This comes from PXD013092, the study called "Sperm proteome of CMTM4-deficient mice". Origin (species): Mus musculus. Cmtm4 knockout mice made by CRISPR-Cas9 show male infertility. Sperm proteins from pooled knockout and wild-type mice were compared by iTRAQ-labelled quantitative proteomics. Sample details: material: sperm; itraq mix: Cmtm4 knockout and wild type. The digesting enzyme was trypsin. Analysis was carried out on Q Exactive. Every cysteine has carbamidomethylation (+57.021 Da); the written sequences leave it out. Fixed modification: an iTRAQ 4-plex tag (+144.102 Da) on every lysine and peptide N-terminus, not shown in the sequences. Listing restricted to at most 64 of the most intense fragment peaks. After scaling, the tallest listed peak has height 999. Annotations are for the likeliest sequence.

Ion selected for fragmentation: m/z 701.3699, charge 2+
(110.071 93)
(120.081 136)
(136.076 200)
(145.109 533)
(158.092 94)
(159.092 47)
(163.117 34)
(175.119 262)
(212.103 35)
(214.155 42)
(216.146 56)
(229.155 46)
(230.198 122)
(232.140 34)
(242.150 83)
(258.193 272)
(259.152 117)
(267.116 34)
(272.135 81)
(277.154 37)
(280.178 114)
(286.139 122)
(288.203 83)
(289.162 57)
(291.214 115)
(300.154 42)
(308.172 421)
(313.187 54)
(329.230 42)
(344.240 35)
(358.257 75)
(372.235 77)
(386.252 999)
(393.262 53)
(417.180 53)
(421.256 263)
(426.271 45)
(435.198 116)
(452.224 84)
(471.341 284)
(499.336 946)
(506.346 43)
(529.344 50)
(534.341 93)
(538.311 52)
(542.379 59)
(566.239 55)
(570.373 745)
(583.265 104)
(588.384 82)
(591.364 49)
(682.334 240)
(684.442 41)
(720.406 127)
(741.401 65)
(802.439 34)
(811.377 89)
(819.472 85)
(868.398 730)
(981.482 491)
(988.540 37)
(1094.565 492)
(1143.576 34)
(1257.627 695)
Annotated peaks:
868.40 y8
145.11 whole tag
1094.57 y10
981.48 y9
308.17 b1
421.26 b2
175.12 y1
682.33 y6
136.08 immonium Y
720.41 b5
286.14 internal-GEV
435.20 y4-NH3
280.18 a1
583.27 y5
158.09 y1-NH3
534.34 b3
811.38 y7
819.47 b6
452.22 y4
272.14 y3-NH3
289.16 y3
566.24 y5-NH3
417.18 internal-GEVM
393.26 a2
591.36 b4
506.35 a3
300.15 internal-IGE
232.14 y2
Candidate: YLIGEVMYGGR, 99%
Calculated monoisotopic mass: 1400.7244 Da; Mass error: +0.6 ppm; Backbone bonds with an ion: 10 of 10; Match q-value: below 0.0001; Protein match: Dynein, axonemal, heavy chain 10 (Dnah10, D3YYQ8); Stretches of unproven order: none